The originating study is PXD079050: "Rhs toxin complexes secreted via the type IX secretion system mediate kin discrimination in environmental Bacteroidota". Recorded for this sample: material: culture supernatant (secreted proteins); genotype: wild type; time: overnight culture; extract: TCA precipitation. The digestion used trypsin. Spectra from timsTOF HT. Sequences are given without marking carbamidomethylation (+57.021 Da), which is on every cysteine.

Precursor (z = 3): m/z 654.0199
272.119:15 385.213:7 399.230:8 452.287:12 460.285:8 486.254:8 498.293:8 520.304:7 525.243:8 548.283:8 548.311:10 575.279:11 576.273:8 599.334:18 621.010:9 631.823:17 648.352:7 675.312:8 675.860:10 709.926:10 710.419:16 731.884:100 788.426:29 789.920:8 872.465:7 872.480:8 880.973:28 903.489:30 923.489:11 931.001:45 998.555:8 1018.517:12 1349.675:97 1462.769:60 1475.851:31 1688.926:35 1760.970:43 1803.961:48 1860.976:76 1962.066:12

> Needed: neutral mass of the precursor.
Using (m/z − 1.00728) × 3, the mass is 1959.038 Da.

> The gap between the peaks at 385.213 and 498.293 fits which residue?
For a gap of 113.080, the match is leucine or isoleucine (L/I), with residue mass 113.084.

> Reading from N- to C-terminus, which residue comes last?
K, that is, lysine.

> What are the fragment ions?
y8	903.49
y9 +D	1018.52
y10²⁺ +M	575.28
y11²⁺ +L	631.82
y12 +S	1349.68
y13 +I	1462.77
y13²⁺	731.88
y14²⁺ +I	788.43
y15 +L	1688.93
y16 +D	1803.96
y17 +G	1860.98
y17²⁺	931.00
b4	385.21
b5 +I	498.29
precursor-NH3³⁺	648.35

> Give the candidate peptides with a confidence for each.
1. VGDLIISLMDSNNKDVVK | 0.99

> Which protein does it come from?
Uncharacterized protein (D1632_17985, A0A3M7L9Q6), residues 102 to 119 (not unique: other genes encoding it, 1).

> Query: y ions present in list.
y8, y9, y10, y11, y12, y13, y14, y15, y16 and y17.

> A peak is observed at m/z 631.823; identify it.
That peak, m/z 631.823, is y11²⁺: the last 11 residues (LMDSNNKDVVK), charge 2+.

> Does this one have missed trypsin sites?
Uncut after K14; total 1.